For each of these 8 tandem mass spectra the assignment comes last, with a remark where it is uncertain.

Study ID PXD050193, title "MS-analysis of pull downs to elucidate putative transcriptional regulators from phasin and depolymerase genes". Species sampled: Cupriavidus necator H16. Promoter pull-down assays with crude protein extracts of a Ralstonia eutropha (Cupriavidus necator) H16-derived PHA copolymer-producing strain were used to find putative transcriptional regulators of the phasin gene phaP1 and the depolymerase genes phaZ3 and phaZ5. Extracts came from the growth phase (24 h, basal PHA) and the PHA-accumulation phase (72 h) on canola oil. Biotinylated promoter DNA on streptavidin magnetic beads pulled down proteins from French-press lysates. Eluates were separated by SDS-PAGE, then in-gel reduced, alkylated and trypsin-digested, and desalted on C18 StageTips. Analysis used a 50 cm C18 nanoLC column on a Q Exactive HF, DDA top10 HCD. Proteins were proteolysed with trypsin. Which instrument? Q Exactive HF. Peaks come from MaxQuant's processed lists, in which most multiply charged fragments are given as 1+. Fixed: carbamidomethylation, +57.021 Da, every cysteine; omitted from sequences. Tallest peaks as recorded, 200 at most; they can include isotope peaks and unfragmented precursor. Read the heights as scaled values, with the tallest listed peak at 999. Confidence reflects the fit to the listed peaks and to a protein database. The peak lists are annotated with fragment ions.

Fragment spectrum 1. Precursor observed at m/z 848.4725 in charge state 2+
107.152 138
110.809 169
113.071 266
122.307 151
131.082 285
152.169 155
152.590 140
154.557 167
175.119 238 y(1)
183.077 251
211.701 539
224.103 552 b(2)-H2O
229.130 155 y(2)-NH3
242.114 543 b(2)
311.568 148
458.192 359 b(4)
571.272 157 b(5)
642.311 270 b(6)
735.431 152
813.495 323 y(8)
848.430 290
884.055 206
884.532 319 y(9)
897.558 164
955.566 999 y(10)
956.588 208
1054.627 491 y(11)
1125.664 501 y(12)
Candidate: (ac)-AQSELAVAAAQLAAIAR - leaning, 80%; something else - doubtful, 20%
Precursor neutral mass: 1694.930 Da

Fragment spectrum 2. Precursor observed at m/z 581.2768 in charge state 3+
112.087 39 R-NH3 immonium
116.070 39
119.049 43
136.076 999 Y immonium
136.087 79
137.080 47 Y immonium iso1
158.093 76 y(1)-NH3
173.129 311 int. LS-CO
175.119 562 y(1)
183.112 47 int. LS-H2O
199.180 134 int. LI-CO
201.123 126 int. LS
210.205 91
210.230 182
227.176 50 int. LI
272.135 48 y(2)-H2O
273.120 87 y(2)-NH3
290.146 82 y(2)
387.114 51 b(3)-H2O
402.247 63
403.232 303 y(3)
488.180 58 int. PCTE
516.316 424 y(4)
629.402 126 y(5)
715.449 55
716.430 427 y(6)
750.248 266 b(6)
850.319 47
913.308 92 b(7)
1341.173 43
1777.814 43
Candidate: M(ox)PCTEDYLSLILN(deam)R - confident, 99%
Error: +1.3 ppm
Share of listed intensity explained: 86%
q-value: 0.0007
Precursor neutral mass: 1740.809 Da

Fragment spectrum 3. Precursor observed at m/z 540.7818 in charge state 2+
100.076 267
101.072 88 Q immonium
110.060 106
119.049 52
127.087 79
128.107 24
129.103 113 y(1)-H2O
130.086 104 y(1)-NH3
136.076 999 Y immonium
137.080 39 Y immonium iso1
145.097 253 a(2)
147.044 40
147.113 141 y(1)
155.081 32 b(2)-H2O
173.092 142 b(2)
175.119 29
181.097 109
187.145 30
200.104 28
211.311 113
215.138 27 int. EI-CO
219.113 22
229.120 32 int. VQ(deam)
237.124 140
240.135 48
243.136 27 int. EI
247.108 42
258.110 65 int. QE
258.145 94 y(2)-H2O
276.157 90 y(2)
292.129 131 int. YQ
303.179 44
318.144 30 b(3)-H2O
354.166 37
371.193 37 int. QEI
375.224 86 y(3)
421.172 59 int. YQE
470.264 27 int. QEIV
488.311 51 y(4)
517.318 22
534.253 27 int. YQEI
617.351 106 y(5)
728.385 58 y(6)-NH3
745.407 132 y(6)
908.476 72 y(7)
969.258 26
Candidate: ATYQEIVQ(deam)K - confident, 99%
Error: -0.8 ppm
Share of listed intensity explained: 71%
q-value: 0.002
Precursor neutral mass: 1079.549 Da

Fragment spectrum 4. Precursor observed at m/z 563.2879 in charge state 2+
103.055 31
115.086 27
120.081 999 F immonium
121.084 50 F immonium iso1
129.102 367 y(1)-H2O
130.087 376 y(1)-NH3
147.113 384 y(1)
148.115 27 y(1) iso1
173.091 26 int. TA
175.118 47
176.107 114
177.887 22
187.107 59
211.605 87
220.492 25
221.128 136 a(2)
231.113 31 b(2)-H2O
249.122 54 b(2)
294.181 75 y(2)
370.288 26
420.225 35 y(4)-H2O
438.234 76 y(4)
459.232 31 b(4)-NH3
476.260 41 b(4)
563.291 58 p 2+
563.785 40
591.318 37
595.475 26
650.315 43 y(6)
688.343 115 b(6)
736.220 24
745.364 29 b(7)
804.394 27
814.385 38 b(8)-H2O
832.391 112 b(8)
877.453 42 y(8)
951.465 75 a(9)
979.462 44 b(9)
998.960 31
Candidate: FTARPN(deam)GSFK - confident, 98%
Error: -0.2 ppm
Share of listed intensity explained: 84%
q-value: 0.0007
Precursor neutral mass: 1124.561 Da

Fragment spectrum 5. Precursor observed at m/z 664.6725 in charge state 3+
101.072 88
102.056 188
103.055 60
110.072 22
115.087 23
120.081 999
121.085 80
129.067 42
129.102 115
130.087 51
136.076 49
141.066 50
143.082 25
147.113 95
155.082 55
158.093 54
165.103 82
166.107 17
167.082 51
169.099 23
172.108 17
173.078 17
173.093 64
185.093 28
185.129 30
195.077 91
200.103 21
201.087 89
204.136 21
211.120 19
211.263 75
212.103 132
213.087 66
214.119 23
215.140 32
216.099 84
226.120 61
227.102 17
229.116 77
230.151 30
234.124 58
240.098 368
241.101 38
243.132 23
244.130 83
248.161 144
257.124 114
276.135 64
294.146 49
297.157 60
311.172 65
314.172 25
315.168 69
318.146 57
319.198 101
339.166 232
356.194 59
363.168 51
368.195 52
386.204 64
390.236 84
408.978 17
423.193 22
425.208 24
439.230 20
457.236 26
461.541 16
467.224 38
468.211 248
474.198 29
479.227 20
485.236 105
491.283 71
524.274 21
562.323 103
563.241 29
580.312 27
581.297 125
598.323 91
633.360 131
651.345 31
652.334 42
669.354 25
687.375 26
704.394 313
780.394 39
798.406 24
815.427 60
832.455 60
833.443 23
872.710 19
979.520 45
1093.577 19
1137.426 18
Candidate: unknown
Precursor neutral mass: 1990.996 Da

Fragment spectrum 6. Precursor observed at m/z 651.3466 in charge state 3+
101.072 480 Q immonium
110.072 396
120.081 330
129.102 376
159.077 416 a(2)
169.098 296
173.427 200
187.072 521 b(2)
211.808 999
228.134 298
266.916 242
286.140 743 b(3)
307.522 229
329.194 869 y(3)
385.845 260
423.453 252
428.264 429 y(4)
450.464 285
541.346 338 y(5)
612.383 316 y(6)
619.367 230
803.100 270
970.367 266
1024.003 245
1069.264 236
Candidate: DAVVQAASEPAATQALVPGR at M+1 - fairly confident, 90%
Share of listed intensity explained: 43%
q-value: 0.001
Precursor neutral mass: 1951.018 Da (M+1 peak)

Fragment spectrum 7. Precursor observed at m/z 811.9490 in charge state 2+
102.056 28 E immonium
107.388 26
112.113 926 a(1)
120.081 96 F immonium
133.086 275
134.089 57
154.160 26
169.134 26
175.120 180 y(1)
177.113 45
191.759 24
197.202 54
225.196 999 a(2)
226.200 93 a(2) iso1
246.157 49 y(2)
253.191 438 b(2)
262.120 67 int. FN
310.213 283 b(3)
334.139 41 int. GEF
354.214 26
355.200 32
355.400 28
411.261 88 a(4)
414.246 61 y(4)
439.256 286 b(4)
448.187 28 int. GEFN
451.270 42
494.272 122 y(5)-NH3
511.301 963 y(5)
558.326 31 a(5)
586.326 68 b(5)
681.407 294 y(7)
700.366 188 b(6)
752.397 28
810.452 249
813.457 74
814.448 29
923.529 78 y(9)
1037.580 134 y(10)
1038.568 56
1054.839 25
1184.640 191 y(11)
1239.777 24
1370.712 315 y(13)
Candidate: (+26)-LLGEFNLEGIPPAAR - fairly confident, 90%
Error: +0.4 ppm
Share of listed intensity explained: 84%
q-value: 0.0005
Precursor neutral mass: 1621.883 Da

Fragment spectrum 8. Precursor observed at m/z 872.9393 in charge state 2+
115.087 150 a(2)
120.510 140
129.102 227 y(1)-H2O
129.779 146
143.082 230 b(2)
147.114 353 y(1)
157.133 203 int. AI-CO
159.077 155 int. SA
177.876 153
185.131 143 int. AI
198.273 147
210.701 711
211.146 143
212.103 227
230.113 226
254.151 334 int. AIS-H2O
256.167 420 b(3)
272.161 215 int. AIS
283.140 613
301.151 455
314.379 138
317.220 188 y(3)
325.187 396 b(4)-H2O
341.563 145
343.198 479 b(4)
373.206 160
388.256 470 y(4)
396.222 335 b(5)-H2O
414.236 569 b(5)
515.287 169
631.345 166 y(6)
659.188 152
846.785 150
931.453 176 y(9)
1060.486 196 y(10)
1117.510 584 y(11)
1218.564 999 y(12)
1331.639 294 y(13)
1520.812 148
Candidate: AAISALTGENADQN(deam)AGIK - fairly confident, 85%; AAISALTGENADQ(deam)NAGIK - doubtful, 10%
The fragments leave the site open.
Error: +0.1 ppm
Share of listed intensity explained: 64%
Precursor neutral mass: 1743.864 Da